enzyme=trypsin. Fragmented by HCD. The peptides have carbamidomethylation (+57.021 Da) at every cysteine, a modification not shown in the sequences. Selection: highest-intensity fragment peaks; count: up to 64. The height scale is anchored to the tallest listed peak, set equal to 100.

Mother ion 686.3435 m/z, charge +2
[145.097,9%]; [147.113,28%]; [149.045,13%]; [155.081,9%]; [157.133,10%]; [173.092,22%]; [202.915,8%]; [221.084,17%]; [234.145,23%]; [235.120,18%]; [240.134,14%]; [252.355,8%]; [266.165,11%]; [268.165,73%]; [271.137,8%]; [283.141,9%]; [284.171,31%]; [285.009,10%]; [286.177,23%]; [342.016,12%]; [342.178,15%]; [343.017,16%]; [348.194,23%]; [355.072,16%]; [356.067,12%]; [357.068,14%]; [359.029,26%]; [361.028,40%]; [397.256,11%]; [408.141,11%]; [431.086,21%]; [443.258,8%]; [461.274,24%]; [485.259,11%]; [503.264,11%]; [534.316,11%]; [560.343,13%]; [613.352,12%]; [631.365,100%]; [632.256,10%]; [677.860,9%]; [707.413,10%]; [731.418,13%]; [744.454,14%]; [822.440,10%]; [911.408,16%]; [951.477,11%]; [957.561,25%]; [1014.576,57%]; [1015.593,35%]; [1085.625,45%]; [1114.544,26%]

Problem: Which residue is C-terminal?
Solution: It is lysine (K).

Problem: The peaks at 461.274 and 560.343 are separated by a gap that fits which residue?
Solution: Subtraction gives 99.069, which matches the residue mass of valine (V) (99.068).

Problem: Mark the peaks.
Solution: 147.113 is y1+; 234.145 is y2+; 348.194 is y3+; 461.274 is y4+; 560.343 is y5+; 707.413 is y6+; 822.440 is y7+; 951.477 is y8+; 1114.544 is y9+; 911.408 is b7+; 443.258 is y4-H2O+; 240.134 is b2-H2O+

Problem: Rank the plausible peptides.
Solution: KEYEDFVLNSK [99%]

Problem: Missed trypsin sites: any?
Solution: 1 skipped, after K1.

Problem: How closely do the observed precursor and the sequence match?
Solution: Calc. m/z 686.3432, error +0.5 ppm.

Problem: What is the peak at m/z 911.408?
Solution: The ion at m/z 911.408 is b7+, corresponding to the first 7 residues (KEYEDFV), charge 1+.

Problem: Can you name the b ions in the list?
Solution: b7.